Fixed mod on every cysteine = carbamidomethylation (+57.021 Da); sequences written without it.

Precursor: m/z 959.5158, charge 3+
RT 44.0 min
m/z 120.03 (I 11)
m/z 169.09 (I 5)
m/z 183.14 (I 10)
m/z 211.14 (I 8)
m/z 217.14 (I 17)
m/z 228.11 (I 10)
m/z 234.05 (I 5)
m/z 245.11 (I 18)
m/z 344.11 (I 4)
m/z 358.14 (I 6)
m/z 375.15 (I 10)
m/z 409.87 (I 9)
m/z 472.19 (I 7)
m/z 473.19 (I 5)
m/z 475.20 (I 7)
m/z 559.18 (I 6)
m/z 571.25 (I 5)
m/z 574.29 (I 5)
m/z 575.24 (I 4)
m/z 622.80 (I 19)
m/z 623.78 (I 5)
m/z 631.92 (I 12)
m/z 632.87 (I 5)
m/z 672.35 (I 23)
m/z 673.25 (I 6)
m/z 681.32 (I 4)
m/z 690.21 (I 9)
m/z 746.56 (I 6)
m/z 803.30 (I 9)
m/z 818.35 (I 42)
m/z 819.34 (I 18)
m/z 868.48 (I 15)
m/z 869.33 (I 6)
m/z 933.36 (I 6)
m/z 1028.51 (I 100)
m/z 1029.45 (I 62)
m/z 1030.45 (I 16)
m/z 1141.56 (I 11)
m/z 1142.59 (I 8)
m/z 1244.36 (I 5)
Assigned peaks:
475.20: y(4)
574.29: y(5) +V
818.35: y(7) +PF
409.87: y(7)++
1028.51: y(9) +PL
1141.56: y(10) +L
571.25: y(10)++
245.11: b(2) +IM
358.14: b(3) +L
473.19: b(4) +D
690.21: b(6) +CG
803.30: b(7) +L
631.92: b(11)++
681.32: b(12)++ +V
868.48: b(15)++ +LNF
217.14: a(2)
672.35: b(12)-H2O++ or b(6)-H2O
120.03: immonium F
819.34: y(7) isotope
1029.45: y(9) isotope
1142.59: y(10) isotope
Interpretation: IMLDCGLTEQTVLNFLPLPFVQSLK, probable, 90%
Modifications: only the fixed ones
Precursor mass error: +1.0 ppm
Order not fixed by the main ion series: I1-M2, C5-G6, T8-T11, L13-F15, P17-L18, P19-F20, Q22-K25

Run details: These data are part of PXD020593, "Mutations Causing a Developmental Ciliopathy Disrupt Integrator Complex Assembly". Species listed for the study: Drosophila melanogaster and Homo sapiens. The sample: strain: S2. The proteins were cleaved with trypsin. The measurements were made on Orbitrap Fusion. Fragments were measured at unit resolution, so match them within 0.5 m/z.